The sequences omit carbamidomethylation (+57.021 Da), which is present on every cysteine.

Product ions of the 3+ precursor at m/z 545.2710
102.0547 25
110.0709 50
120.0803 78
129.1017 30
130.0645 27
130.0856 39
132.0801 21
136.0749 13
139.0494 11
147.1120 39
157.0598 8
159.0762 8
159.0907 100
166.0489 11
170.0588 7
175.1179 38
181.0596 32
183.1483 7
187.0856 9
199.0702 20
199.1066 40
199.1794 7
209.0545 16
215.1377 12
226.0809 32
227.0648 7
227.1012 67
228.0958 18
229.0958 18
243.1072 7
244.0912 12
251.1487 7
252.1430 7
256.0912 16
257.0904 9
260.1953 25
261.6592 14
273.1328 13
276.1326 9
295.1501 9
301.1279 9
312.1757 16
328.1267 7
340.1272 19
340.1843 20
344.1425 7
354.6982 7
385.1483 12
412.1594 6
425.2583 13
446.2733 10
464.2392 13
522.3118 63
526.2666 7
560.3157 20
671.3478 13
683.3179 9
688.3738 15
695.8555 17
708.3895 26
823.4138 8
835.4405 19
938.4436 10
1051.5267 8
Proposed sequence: ENPEILDDWPLHR
Reliability: 0.99
Modified residues: none
Monoisotopic mass: 1632.7896 Da
Precursor error: +0.9 ppm
Cleavages seen: 9 of 12
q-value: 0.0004
Residues whose order the peaks leave open: E1-N2, P3-I5
Peak annotations: {"159.0907": "imm W", "522.3118": "y4+", "110.0709": "imm H", "175.1179": "y1+", "226.0809": "b2-H2O+", "708.3895": "y5+", "102.0547": "a1+", "340.1843": "int PEI", "695.8555": "y11++", "312.1757": "y2+", "261.6592": "y4++", "425.2583": "y3+", "464.2392": "y11+++", "244.0912": "b2+", "938.4436": "y7+", "683.3179": "int PEILDD", "295.1501": "y2-NH3+", "823.4138": "y6+", "1051.5267": "y8+", "526.2666": "y8++", "344.1425": "int LDD", "354.6982": "y5++", "227.0648": "b2-NH3+"}

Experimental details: Taxonomy: Brugia malayi. Sample details: material: microfilariae; time: microfilariae; treatment: PNGase F deglycosylation in 18O water; extract: total tryptic peptides (no enrichment). Peptides were produced with trypsin as the protease. Instrument: Q Exactive (fragmentation by HCD).